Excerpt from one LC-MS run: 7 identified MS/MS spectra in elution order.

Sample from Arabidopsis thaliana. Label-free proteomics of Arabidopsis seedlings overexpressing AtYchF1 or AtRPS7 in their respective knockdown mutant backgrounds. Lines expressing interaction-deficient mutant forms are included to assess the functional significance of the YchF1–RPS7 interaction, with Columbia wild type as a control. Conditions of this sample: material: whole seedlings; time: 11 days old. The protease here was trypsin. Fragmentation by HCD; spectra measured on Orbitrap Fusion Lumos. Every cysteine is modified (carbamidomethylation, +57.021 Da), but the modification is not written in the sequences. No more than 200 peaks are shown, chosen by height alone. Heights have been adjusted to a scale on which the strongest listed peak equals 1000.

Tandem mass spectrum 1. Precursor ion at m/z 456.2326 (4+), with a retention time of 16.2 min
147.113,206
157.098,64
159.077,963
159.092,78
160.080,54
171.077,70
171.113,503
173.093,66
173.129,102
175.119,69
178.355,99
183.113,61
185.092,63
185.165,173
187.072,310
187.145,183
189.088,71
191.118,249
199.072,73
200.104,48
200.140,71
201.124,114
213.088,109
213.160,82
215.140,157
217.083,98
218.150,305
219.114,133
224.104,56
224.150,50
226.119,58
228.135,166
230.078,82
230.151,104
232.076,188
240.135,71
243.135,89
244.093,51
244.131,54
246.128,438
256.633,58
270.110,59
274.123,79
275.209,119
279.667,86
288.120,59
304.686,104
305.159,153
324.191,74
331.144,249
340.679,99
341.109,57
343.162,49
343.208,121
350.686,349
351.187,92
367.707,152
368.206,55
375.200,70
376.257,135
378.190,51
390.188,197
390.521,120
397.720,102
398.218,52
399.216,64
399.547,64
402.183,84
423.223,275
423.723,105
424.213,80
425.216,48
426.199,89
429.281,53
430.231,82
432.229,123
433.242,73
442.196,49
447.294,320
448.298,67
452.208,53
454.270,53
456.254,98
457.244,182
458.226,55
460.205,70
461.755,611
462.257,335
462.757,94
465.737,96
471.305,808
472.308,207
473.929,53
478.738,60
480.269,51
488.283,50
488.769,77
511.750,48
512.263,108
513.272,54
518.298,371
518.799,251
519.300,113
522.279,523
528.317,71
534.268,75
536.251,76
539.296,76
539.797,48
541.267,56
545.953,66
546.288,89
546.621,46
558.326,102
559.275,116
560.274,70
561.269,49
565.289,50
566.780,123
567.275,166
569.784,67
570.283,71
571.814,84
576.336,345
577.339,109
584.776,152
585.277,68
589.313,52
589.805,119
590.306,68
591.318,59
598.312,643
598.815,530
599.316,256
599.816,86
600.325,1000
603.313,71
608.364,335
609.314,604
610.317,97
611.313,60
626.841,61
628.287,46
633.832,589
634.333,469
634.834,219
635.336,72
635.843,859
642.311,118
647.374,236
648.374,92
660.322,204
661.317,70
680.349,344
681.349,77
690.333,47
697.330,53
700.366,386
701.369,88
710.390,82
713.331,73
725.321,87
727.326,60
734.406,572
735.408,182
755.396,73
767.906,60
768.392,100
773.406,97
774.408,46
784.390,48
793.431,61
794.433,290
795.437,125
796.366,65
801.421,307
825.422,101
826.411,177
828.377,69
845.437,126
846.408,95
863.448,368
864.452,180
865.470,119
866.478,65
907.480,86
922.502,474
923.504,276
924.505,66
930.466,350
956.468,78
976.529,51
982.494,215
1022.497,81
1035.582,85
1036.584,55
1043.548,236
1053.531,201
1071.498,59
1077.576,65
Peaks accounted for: 147.11: y1; 275.21: y2; 376.26: y3; 447.29: y4; 224.15: y4++; 576.34: y5; 647.37: y6; 324.19: y6++; 734.41: y7; 367.71: y7++; 863.45: y8; 432.23: y8++; 976.53: y9; 488.77: y9++; 1077.58: y10; 539.30: y10++; 710.39: y13++; 473.93: y13+++; 767.91: y14++; 545.95: y15+++; 187.07: b2; 288.12: b3; 559.28: b16+++; 429.28: y4-H2O; 558.33: y5-H2O; 279.67: y5-H2O++; 845.44: y8-H2O; 423.22: y8-H2O++; 270.11: b3-H2O; 727.33: b7-H2O; 828.38: b8-H2O; 536.25: b10-NH3++; 159.08: a2; 430.23: int(EATK); 458.23: int(DDKV); 460.21: int(TDDK); 160.08: a2 13C; 368.21: y7++ 13C; 423.72: y8-H2O++ 13C; 448.30: y4 13C; 539.80: y10++ 13C; 546.29: y15+++ 13C; 546.62: y15+++ 13C2; 577.34: y5 13C; 648.37: y6 13C; 735.41: y7 13C; 864.45: y8 13C
Best match: DATDDKVTIESAEATKK (firm)
Molecular formula: C75H128N20O32
Share of listed intensity explained: 22%
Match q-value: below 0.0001
Species: Arabidopsis thaliana
Likely interfering peptide: FAQDNIAPHAER, 3+, precursor 456.89. Ions: 175.12: y1; 219.11: b2; 375.20: y3; 512.26: y4; 609.31: y5; 680.35: y6; 793.43: y7; 907.48: y8; 1022.50: y9

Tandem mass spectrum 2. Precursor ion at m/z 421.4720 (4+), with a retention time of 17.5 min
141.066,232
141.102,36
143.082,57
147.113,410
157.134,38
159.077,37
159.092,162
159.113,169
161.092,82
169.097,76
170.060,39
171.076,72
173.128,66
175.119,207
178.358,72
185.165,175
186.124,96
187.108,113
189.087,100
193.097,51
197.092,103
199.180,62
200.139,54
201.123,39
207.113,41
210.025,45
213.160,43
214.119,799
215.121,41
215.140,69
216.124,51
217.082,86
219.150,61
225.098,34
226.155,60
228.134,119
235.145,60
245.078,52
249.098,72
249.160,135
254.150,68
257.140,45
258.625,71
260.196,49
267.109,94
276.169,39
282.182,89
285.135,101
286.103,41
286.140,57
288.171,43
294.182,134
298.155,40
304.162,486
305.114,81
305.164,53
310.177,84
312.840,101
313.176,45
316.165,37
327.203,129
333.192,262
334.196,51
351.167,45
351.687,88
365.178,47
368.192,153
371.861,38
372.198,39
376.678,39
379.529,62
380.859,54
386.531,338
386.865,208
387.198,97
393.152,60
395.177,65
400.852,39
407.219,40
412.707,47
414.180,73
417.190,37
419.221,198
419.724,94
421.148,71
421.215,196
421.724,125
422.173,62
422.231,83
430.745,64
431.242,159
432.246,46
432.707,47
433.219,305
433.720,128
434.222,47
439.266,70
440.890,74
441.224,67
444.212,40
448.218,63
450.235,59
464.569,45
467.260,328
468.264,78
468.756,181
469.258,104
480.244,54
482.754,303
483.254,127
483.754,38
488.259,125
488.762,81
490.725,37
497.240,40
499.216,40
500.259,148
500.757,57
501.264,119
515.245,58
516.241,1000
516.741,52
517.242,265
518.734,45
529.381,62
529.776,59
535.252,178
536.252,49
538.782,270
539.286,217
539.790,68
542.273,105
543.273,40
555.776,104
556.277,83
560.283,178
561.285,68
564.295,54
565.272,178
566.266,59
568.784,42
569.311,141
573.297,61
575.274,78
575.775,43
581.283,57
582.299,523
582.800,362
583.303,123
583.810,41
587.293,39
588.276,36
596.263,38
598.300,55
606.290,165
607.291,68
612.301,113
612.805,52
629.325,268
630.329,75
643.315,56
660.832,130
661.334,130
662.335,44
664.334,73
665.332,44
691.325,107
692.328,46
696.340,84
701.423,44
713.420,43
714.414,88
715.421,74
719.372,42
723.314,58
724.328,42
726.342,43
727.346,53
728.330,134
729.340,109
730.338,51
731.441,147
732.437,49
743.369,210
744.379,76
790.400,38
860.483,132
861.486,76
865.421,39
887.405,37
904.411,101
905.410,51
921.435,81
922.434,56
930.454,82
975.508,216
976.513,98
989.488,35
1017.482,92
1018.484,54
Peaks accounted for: 147.11: y1; 333.19: y2; 448.22: y3; 535.25: y4; 606.29: y5; 719.37: y6; 351.69: b6++; 433.22: b7++; 482.75: b8++; 316.17: y2-NH3; 517.24: y4-H2O; 588.28: y5-H2O; 159.09: immonium W; 334.20: y2 13C; 433.72: b7++ 13C; 434.22: b7++ 13C2; 483.25: b8++ 13C; 483.75: b8++ 13C2; 536.25: y4 13C; 607.29: y5 13C
Best match: LKHEGHYVIASDWK (good)
Molecular formula: C78H115N21O21
Share of listed intensity explained: 14%
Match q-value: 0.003
Species: Arabidopsis thaliana

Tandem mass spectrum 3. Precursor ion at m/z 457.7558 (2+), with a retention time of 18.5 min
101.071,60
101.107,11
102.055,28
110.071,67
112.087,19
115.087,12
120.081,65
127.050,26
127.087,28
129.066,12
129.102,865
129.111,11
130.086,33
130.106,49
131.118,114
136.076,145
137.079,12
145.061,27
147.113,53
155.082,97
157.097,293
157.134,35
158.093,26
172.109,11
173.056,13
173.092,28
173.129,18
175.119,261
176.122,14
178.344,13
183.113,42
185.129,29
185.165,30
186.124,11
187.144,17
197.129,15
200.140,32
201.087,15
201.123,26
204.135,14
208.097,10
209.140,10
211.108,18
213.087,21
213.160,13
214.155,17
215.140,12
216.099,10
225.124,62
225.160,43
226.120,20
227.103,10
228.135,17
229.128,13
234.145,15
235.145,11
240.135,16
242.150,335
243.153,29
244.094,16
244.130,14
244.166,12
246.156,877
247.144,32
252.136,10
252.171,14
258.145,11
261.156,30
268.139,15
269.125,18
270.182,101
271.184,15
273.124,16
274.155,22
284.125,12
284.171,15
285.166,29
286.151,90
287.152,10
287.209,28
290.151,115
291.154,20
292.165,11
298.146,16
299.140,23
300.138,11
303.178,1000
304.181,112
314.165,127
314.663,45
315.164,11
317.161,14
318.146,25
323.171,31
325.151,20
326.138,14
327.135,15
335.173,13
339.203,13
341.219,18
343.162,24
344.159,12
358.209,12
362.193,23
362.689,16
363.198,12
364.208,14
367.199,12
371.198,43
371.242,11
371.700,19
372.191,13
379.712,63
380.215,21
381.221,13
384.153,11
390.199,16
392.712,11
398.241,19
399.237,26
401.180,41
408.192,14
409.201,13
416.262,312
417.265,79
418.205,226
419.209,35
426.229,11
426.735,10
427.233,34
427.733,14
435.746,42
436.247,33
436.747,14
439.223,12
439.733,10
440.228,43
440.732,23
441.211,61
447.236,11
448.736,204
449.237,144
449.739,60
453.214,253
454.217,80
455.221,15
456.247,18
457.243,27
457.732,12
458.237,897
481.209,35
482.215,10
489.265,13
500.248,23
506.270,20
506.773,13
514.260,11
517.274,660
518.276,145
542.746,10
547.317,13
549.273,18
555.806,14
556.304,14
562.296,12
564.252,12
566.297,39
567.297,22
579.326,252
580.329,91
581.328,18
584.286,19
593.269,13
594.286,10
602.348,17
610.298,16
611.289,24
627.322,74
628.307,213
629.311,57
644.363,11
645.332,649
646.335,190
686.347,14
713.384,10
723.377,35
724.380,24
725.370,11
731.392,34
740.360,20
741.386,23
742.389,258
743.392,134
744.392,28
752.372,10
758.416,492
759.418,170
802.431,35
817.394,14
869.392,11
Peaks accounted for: 175.12: y1; 303.18: y2; 418.21: y3; 517.27: y4; 645.33: y5; 323.17: y5++; 758.42: y6; 379.71: y6++; 157.10: b2; 270.18: b3; 398.24: b4; 158.09: y1-NH3; 285.17: y2-H2O; 286.15: y2-NH3; 401.18: y3-NH3; 500.25: y4-NH3; 627.32: y5-H2O; 628.31: y5-NH3; 314.17: y5-H2O++; 741.39: y6-NH3; 371.20: y6-NH3++; 252.17: b3-H2O; 129.10: a2; 185.17: int(VL-CO); 200.14: int(QV-CO); 213.16: int(VL); 214.16: int(LQ-CO); 216.10: int(DQ-CO); 228.14: int(QV); 242.15: int(LQ); 244.09: int(DQ); 341.22: int(VLQ); 343.16: int(QVD); 456.25: int(LQVD); 101.07: immonium Q; 112.09: immonium R-NH3; 130.11: a2 13C; 176.12: y1 13C; 243.15: int(LQ) 13C; 271.18: b3 13C; 287.15: y2-NH3 13C; 304.18: y2 13C; 371.70: y6-NH3++ 13C; 380.22: y6++ 13C; 419.21: y3 13C; 518.28: y4 13C; 629.31: y5-NH3 13C; 646.34: y5 13C; 759.42: y6 13C
Best match: GVLQVDQR (firm)
Molecular formula: C38H67N13O13
Share of listed intensity explained: 50%
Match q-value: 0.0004
Species: Arabidopsis thaliana

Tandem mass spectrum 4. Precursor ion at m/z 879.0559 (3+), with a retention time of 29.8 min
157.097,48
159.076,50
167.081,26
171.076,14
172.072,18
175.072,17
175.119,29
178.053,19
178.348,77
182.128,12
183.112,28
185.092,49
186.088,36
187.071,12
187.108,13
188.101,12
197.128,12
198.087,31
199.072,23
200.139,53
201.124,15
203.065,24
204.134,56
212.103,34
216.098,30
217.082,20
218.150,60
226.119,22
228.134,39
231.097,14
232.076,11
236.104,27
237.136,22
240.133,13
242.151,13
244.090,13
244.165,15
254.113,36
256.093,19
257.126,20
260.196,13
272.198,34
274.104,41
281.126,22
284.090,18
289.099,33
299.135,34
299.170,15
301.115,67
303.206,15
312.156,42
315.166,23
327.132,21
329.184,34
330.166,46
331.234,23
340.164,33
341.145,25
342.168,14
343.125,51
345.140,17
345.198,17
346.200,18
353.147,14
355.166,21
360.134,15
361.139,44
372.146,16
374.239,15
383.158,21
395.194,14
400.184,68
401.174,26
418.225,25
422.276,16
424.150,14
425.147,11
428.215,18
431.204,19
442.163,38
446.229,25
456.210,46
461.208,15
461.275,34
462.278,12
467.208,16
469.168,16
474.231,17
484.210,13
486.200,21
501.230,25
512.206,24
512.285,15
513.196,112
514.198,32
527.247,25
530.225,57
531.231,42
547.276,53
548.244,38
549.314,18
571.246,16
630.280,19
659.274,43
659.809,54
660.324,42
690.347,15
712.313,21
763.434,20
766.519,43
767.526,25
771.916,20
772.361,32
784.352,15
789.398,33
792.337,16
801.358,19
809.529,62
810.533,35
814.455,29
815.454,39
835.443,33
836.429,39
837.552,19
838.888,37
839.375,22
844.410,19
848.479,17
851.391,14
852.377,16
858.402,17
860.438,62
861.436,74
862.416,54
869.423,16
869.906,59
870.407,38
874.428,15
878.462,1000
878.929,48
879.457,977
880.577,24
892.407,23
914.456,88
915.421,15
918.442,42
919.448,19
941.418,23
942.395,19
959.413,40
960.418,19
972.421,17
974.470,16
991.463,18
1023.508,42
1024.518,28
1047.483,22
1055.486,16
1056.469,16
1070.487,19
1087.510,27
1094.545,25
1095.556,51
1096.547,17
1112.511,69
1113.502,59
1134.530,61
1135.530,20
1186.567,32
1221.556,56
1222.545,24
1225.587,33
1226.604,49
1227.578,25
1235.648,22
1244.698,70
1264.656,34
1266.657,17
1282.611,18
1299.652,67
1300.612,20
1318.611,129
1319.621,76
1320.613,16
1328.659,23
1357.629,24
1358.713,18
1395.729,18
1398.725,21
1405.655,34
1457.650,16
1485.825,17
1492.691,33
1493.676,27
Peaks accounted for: 218.15: y2; 418.23: y4; 547.28: y5; 789.40: y7; 918.44: y8; 1047.48: y9; 1134.53: y10; 1221.56: y11; 1318.61: y12; 659.81: y12++; 1405.66: y13; 1492.69: y14; 838.89: y16++; 159.08: b2; 274.10: b3; 361.14: b4; 474.23: b5; 959.41: b10; 1056.47: b11; 200.14: y2-H2O; 201.12: y2-NH3; 329.18: y3-H2O; 330.17: y3-NH3; 772.36: y7-NH3; 1300.61: y12-H2O; 256.09: b3-H2O; 343.13: b4-H2O; 456.21: b5-H2O; 571.25: b6-NH3; 941.42: b10-H2O; 942.40: b10-NH3; 446.23: a5; 281.13: int(NPS-H2O); 299.14: int(NPS); 301.12: int(NAD); 315.17: int(SIN); 919.45: y8 13C; 960.42: b10 13C; 1135.53: y10 13C; 1319.62: y12 13C
Best match: SADSINADANPSSSPSSEEEIEAEAK (firm)
Molecular formula: C105H167N29O50
Share of listed intensity explained: 20%
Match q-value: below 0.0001
Species: Arabidopsis thaliana

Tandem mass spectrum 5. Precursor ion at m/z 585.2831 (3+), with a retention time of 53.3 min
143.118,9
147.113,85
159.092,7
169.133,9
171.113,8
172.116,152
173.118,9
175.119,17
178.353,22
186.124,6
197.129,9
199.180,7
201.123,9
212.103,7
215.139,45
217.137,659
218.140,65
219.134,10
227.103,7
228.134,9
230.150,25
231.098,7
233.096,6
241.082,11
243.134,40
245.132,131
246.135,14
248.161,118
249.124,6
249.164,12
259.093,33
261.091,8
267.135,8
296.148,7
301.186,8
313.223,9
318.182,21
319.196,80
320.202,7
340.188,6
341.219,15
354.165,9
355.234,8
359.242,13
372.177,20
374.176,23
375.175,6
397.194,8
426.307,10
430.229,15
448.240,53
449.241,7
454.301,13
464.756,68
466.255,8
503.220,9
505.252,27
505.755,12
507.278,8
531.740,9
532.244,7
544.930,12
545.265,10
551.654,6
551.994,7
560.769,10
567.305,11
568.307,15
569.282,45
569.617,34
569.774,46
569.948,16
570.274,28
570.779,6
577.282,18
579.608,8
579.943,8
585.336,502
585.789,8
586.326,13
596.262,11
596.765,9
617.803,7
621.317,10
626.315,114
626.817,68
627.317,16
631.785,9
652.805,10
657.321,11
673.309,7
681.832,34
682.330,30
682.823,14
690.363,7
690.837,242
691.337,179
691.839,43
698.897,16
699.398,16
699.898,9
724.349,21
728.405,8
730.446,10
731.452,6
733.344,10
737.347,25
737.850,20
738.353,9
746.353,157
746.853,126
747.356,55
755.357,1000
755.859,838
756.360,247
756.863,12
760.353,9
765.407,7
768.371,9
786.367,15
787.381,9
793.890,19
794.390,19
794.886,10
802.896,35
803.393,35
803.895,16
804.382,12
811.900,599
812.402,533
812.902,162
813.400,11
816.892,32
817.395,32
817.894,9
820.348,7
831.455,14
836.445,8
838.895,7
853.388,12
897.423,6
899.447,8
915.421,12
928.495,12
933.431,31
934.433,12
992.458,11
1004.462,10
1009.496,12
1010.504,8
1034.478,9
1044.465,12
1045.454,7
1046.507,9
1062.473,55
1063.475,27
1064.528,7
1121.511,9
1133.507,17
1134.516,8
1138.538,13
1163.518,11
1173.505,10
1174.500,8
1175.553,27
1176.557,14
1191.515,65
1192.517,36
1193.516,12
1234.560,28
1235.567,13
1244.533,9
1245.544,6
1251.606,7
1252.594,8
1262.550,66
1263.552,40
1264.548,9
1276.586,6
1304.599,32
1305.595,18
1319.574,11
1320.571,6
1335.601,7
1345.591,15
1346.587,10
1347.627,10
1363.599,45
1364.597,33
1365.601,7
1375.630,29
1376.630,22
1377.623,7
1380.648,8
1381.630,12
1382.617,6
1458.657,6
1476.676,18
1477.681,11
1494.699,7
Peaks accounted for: 147.11: y1; 248.16: y2; 319.20: y3; 448.24: y4; 577.28: y5; 724.35: y6; 853.39: y7; 1009.50: y8; 505.25: y8++; 1138.54: y9; 569.77: y9++; 626.32: y10++; 690.84: y11++; 755.36: y12++; 811.90: y13++; 245.13: b2; 374.18: b3; 503.22: b4; 230.15: y2-H2O; 301.19: y3-H2O; 430.23: y4-H2O; 354.17: y6-NH3++; 1121.51: y9-NH3; 560.77: y9-H2O++; 617.80: y10-NH3++; 681.83: y11-H2O++; 746.35: y12-H2O++; 802.90: y13-H2O++; 217.14: a2; 579.61: precursor-NH3+++; 215.14: int(LE-CO); 231.10: int(EE-CO); 241.08: int(EE-H2O); 243.13: int(LE); 259.09: int(EE); 372.18: int(LEE); 218.14: a2 13C; 246.14: b2 13C; 249.16: y2 13C; 320.20: y3 13C; 375.18: b3 13C; 449.24: y4 13C; 505.76: y8++ 13C; 570.27: y9++ 13C; 570.78: y9++ 13C2; 579.94: precursor-NH3+++ 13C; 626.82: y10++ 13C; 627.32: y10++ 13C2; 682.33: y11-H2O++ 13C; 691.34: y11++ 13C; 691.84: y11++ 13C2; 746.85: y12-H2O++ 13C; 747.36: y12-H2O++ 13C2; 755.86: y12++ 13C; 756.36: y12++ 13C2; 756.86: y12++ 13C3; 803.39: y13-H2O++ 13C; 803.90: y13-H2O++ 13C2; 812.40: y13++ 13C; 812.90: y13++ 13C2; 813.40: y13++ 13C3; 1010.50: y8 13C
Best match: MLEEIEREFEEATK (firm)
Molecular formula: C75H120N18O28S
Share of listed intensity explained: 71%
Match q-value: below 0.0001

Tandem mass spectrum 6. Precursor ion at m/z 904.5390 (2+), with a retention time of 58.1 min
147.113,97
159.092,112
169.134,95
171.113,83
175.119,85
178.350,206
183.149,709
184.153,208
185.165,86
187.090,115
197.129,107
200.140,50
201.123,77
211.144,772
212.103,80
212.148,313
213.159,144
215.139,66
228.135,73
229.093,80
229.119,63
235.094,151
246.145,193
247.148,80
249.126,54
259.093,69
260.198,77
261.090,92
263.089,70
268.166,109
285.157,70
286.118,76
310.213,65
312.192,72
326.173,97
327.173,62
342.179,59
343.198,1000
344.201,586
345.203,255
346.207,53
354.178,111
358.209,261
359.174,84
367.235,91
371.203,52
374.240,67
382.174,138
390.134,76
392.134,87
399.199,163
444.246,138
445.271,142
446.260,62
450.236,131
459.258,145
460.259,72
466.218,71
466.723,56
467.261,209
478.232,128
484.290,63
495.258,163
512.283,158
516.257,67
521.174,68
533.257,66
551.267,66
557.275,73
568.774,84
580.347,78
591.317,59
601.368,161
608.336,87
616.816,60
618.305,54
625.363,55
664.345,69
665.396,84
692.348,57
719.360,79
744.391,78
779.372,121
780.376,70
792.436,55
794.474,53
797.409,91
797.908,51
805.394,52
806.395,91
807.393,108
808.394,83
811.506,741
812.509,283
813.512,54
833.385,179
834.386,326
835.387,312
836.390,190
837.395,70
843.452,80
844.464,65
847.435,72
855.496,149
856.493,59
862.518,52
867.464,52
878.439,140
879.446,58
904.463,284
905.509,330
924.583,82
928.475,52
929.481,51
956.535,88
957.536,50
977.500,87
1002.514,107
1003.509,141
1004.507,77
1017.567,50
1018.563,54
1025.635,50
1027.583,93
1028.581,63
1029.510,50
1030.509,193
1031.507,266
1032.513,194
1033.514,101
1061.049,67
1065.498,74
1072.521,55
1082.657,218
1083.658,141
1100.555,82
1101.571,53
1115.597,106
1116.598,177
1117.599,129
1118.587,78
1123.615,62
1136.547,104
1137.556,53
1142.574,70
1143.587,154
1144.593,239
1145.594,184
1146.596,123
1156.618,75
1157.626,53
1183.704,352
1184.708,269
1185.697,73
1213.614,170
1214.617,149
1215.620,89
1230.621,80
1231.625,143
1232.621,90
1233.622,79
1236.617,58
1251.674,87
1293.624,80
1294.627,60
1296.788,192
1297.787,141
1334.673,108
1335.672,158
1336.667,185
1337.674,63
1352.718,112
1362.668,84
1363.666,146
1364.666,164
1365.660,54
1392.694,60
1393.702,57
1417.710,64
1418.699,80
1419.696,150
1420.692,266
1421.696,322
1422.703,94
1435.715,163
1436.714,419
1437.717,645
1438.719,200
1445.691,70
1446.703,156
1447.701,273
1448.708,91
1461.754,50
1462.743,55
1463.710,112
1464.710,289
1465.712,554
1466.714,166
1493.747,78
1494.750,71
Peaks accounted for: 147.11: y1; 260.20: y2; 374.24: y3; 601.37: y6; 811.51: y8; 924.58: y9; 1025.64: y10; 1082.66: y11; 1183.70: y12; 1296.79: y13; 171.11: b2; 285.16: b3; 399.20: b4; 512.28: b5; 625.36: b6; 794.47: y8-NH3; 382.17: b4-NH3; 495.26: b5-NH3; 608.34: b6-NH3; 867.46: b9-NH3; 371.20: a4; 484.29: a5; 812.51: y8 13C; 813.51: y8 13C2; 1083.66: y11 13C; 1184.71: y12 13C; 1297.79: y13 13C
Best match: LGNNLLTGTIPLGVANLK (firm)
Molecular formula: C81H142N22O24
Share of listed intensity explained: 15%
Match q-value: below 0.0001

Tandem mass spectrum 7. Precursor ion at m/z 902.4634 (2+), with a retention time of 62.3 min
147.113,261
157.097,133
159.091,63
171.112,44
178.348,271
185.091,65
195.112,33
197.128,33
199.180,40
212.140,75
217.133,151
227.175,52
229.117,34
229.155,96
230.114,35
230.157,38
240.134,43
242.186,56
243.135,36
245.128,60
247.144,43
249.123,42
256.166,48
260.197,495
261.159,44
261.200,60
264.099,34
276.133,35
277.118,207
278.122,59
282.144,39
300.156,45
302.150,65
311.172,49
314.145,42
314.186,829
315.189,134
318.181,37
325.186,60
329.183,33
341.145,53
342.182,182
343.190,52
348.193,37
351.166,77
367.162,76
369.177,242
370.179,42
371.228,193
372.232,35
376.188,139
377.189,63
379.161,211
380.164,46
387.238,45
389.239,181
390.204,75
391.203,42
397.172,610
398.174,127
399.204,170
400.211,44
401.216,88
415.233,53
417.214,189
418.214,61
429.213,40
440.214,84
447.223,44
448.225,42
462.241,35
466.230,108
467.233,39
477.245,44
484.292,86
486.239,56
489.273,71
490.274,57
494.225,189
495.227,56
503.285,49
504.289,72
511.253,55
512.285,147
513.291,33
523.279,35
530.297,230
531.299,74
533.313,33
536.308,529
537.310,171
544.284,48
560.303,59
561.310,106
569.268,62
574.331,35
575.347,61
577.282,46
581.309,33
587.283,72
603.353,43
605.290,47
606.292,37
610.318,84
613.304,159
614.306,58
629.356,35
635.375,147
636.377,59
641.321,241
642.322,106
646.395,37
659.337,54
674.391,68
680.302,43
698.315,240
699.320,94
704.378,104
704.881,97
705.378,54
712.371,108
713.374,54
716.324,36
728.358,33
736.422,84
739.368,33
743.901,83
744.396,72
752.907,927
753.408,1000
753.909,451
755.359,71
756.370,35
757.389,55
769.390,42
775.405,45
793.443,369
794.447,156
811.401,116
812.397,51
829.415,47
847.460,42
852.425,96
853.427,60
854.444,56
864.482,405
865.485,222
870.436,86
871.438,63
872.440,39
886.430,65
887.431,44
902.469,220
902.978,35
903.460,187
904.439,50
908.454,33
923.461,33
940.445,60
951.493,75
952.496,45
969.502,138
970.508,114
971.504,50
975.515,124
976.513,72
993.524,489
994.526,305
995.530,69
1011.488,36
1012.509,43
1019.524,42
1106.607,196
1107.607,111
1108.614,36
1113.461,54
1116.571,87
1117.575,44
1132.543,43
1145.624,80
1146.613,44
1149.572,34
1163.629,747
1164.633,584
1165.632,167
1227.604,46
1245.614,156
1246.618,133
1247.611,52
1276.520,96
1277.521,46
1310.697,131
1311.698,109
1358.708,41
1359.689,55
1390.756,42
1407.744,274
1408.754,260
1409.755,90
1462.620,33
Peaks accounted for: 147.11: y1; 260.20: y2; 389.24: y3; 536.31: y4; 635.38: y5; 736.42: y6; 793.44: y7; 864.48: y8; 993.52: y9; 1106.61: y10; 1163.63: y11; 1310.70: y12; 1407.74: y13; 704.38: y13++; 752.91: y14++; 397.17: b4; 494.23: b5; 698.32: b7; 811.40: b8; 940.45: b9; 242.19: y2-H2O; 371.23: y3-H2O; 847.46: y8-NH3; 975.52: y9-H2O; 1145.62: y11-H2O; 1146.61: y11-NH3; 743.90: y14-H2O++; 379.16: b4-H2O; 680.30: b7-H2O; 185.09: a2; 369.18: a4; 466.23: a5; 171.11: int(GL); 195.11: int(PP); 217.13: int(PF-CO); 230.11: int(AGT); 243.14: int(LE); 245.13: int(PF); 247.14: int(VF); 249.12: int(FE-CO); 277.12: int(FE); 282.14: int(SPP); 300.16: int(GLE); 302.15: int(PFG); 318.18: int(FGL); 329.18: int(AGTV); 342.18: int(PPF); 348.19: int(TVF); 376.19: int(VFE); 390.20: int(FEL); 399.20: int(PPFG); 415.23: int(PFGL); 429.21: int(SPPF); 447.22: int(FGLE); 489.27: int(VFEL); 512.29: int(PPFGL); 261.20: y2 13C; 278.12: int(FE) 13C; 370.18: a4 13C; 372.23: y3-H2O 13C; 377.19: int(VFE) 13C; 380.16: b4-H2O 13C; 398.17: b4 13C; 400.21: int(PPFG) 13C; 467.23: a5 13C; 495.23: b5 13C; 513.29: int(PPFGL) 13C; 537.31: y4 13C; 636.38: y5 13C; 699.32: b7 13C; 704.88: y13++ 13C; 705.38: y13++ 13C2; 744.40: y14-H2O++ 13C; 753.41: y14++ 13C; 753.91: y14++ 13C2; 794.45: y7 13C; 865.49: y8 13C; 976.51: y9-H2O 13C; 994.53: y9 13C; 995.53: y9 13C2; 1107.61: y10 13C; 1108.61: y10 13C2; 1164.63: y11 13C; 1165.63: y11 13C2; 1311.70: y12 13C; 1408.75: y13 13C; 1409.76: y13 13C2
Best match: (pyro)-QTSPPFGLEAGTVFELK (firm)
Molecular formula: C84H126N18O26
Share of listed intensity explained: 63%
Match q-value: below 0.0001